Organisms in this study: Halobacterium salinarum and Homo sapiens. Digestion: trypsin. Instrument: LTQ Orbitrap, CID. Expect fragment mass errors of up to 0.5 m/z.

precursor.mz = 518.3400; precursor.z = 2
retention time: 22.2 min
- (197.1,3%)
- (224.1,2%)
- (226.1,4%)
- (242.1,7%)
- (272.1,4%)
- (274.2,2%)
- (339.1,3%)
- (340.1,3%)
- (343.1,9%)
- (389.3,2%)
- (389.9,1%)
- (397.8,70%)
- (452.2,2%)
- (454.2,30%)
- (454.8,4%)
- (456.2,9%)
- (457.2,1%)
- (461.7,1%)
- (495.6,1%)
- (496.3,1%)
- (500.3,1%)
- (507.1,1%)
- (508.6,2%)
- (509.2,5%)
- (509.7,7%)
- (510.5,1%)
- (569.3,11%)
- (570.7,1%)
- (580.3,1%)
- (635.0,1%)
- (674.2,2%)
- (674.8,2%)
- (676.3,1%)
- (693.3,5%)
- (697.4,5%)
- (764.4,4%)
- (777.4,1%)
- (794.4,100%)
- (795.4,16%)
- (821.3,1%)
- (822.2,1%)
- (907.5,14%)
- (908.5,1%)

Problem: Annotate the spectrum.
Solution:
y7	794.4
y7^2	397.8
y8^2	454.2
y7+i	795.4
y8	907.5
y5	569.3
y4	456.2
y3	343.1
b2	242.1
parent-H2O^2	509.2
y6	697.4
b6	693.3
b7	764.4
y2	272.1
b3	339.1
y8+i	908.5
b5	580.3
y4+i	457.2

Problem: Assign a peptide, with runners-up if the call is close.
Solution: KLPQLIAPR [0.90]

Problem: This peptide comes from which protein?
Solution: Quinone oxidoreductase (yfmJ, Q9HR85, Halobacterium salinarum), residues 306 to 314; it is shared, with other genes numbering 1.

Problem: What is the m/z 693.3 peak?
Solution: That peak, m/z 693.3, is b6: the first 6 residues (KLPQLI), charge 1+.

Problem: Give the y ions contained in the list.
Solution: y2, y3, y4, y5, y6, y7 and y8.